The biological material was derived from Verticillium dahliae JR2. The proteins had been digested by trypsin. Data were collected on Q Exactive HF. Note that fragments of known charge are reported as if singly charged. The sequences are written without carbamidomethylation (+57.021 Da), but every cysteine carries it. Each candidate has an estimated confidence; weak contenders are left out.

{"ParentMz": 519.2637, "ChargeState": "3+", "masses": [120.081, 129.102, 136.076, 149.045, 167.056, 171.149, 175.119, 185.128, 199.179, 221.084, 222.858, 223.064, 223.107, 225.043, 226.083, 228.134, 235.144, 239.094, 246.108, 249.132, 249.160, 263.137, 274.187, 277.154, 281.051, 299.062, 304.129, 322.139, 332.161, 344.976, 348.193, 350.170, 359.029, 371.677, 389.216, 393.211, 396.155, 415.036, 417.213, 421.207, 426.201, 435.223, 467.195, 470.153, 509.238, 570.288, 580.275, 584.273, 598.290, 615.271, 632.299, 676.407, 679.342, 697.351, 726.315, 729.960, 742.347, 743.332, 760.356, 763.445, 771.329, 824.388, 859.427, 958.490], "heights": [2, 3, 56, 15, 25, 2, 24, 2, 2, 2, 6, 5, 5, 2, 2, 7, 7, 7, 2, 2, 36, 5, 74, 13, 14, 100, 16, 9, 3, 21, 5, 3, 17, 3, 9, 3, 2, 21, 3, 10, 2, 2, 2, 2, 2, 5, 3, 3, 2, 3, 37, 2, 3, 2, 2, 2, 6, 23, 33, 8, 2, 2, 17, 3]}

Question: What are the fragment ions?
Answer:
175.119 y(1)
274.187 y(2)
389.216 y(3)
632.299 y(5)
760.356 y(6)
859.427 y(7)
958.490 y(8)
277.154 b(2)
348.193 b(3)
435.223 b(4)
598.290 b(5)
697.351 b(6)
615.271 y(5)-NH3
742.347 y(6)-H2O
743.332 y(6)-NH3
371.677 y(6)-H2O++
421.207 y(7)-H2O++
417.213 b(4)-H2O
580.275 b(5)-H2O
679.342 b(6)-H2O
249.160 a(2)
570.288 a(5)
185.128 IA internal
228.134 VQ internal
235.144 YV-CO internal
263.137 YV internal
304.129 ASY-H2O internal
322.139 ASY internal
332.161 SYV-H2O internal
350.170 SYV internal
136.076 imm Y

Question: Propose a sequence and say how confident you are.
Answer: YIASYVVQNEDVR - 99%

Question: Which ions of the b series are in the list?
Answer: b2, b3, b4, b5 and b6.

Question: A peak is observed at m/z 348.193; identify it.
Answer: You are looking at b(3) at m/z 348.193, which corresponds to the first 3 residues (YIA), charge 1+.

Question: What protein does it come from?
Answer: 4-hydroxyphenylpyruvate dioxygenase (VDGE_03922, A0A366NJW7), residues 79 to 91 (other genes whose proteins hold it: 1).